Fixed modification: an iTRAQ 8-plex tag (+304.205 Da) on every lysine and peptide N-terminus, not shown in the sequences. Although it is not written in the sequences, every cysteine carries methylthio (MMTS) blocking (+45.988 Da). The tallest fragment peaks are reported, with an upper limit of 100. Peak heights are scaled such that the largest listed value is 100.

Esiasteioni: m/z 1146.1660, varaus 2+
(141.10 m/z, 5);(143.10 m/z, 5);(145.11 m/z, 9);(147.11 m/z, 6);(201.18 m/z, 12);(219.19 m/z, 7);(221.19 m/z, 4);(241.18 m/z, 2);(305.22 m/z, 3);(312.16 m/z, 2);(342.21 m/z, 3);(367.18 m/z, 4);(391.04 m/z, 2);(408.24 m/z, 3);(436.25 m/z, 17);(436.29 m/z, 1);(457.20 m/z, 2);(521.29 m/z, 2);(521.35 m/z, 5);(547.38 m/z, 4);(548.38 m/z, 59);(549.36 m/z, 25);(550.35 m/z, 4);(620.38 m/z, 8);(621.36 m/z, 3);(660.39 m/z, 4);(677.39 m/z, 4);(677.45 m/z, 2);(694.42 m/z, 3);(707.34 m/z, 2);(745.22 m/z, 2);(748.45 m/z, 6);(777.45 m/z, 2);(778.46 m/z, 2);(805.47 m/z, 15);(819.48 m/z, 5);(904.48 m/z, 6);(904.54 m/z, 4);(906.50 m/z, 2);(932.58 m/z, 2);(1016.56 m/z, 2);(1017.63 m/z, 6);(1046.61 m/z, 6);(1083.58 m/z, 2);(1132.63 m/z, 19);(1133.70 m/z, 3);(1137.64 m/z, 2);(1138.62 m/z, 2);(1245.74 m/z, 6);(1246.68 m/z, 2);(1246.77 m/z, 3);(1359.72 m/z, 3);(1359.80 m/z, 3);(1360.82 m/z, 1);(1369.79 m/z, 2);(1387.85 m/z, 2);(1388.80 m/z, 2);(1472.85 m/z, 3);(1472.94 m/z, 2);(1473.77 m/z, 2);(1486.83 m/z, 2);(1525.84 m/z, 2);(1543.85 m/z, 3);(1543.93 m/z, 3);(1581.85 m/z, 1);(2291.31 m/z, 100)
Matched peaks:
548.38,y2
1132.63,b8
436.25,b1
805.47,b5
620.38,b3
748.45,y4
1046.61,y7
1245.74,b9
1017.63,b7
521.35,a2
819.48,y5
904.54,b6
677.39,b4
660.39,y3-NH3
1543.85,b12
694.42,y10 2+
1472.85,b11
932.58,y6
1137.64,prec-NH3 2+
1369.79,y10-H2O
1525.84,b12-H2O
Top hit: MIAGQVLDINLAAEPK
Reliability: 0.99
Also possible: none
Modified residues: only the fixed ones
Theoretical neutral mass: 2290.3180 Da
Precursor error: -0.2 ppm
Explained intensity: 41%
Measured neutral mass: 2290.317 Da

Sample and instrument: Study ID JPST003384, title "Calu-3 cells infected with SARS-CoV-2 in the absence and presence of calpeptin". Sample from Homo sapiens. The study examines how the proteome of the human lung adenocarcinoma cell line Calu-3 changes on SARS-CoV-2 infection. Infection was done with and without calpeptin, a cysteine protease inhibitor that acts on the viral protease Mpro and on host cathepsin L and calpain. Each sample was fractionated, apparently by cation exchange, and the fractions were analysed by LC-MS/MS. Experimental condition: strain: Calu-3; material: cells. enzyme=trypsin. Note that the instrument was TripleTOF 5600.